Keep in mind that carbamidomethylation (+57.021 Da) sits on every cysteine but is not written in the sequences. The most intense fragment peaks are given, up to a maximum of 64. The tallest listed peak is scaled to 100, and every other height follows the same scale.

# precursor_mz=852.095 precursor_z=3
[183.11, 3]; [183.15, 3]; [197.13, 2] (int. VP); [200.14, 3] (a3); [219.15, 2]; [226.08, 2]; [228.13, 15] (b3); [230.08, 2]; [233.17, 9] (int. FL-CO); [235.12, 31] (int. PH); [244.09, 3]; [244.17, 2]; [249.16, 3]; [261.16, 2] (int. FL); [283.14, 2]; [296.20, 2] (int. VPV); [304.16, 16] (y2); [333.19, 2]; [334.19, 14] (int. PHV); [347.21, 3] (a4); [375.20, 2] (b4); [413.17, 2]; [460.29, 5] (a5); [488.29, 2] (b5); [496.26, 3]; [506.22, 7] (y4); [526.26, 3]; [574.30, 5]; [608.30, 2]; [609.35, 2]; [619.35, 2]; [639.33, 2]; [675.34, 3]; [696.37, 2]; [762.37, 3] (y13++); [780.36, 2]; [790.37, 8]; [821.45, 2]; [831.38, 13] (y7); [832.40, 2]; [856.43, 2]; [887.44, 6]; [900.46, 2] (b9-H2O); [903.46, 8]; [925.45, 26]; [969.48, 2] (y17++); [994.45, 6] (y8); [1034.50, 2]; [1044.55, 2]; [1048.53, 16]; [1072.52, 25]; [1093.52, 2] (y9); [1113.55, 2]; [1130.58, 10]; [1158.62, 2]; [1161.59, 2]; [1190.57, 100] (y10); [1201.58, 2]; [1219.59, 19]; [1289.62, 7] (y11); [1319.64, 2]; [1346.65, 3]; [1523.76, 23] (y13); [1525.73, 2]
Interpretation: AGVFLEEATIPHVPVYPIDSDER (confidence 99%)
Modified residues: none; Formula: C116H176N28O37; Explained intensity: 58%; Bonds covered: 12 of 22; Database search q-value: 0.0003; From protein: DEAD/DEAH box helicase (BJF96_g2683, A0A2J8EY15); Location: 1613-1635; Species: Verticillium dahliae; Precursor neutral mass: 2553.263 Da

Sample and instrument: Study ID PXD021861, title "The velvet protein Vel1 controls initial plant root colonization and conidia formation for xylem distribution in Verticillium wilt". The sample is from Verticillium dahliae JR2. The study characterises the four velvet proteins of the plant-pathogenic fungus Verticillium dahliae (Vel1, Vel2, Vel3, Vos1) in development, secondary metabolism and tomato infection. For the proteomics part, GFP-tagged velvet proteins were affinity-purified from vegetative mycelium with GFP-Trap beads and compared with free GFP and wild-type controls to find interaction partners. Sample details: strain: JR2; material: mycelium; medium: potato dextrose medium; time: 72 h growth; extract: GFP-Trap affinity pull-down. Digest: trypsin. The experiment used Q Exactive HF as its mass spectrometer. These are deconvoluted peaks, so an ion of higher charge, the precursor included, can appear at its 1+ m/z.